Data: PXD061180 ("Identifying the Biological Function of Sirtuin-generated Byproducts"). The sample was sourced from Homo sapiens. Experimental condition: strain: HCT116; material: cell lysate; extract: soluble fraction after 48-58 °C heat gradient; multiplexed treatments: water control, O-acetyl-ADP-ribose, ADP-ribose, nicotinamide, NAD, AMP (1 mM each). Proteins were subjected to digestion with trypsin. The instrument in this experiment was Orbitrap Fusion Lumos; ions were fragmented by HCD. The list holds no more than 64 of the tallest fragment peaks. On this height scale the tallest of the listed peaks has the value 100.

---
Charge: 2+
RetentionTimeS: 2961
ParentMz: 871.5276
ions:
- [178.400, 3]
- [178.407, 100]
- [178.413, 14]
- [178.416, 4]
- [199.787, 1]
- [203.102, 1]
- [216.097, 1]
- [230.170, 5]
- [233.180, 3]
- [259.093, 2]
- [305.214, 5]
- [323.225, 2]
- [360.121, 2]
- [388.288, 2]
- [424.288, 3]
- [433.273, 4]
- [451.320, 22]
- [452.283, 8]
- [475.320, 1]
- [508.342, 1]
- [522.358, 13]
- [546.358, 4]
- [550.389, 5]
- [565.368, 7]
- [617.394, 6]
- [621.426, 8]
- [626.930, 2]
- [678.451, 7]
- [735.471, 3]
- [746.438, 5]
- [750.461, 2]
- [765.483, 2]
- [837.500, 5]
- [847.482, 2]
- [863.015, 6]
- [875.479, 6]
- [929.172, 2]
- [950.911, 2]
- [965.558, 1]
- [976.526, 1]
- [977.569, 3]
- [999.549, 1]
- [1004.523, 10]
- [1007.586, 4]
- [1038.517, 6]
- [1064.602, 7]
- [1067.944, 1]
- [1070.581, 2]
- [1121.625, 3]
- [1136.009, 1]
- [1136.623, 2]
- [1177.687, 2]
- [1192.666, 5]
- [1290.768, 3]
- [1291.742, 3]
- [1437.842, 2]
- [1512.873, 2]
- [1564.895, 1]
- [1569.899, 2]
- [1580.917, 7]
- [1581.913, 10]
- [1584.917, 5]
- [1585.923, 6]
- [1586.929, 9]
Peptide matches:
- [TMTpro]-FLLSNQNAVK[TMTpro] | 99%
Elemental formula: C67[13C]14H134N16[15N]4O21; Bonds covered: 8 of 9; Protein: Disks large-associated protein 5 (DLGAP5, Q15398); Observed mass: 1741.041 Da; Order taken from the database: N5-Q6
Ions assigned: 305.21: cleaved tag; 424.29: a1; 451.32: y1; 452.28: b1; 550.39: y2; 565.37: b2; 621.43: y3; 678.45: b3; 735.47: y4; 765.48: b4; 863.02: precursor-NH3²⁺; 977.57: y6; 1007.59: b6; 1064.60: y7; 1121.63: b7; 1177.69: y8; 1192.67: b8; 1290.77: y9; 1291.74: b9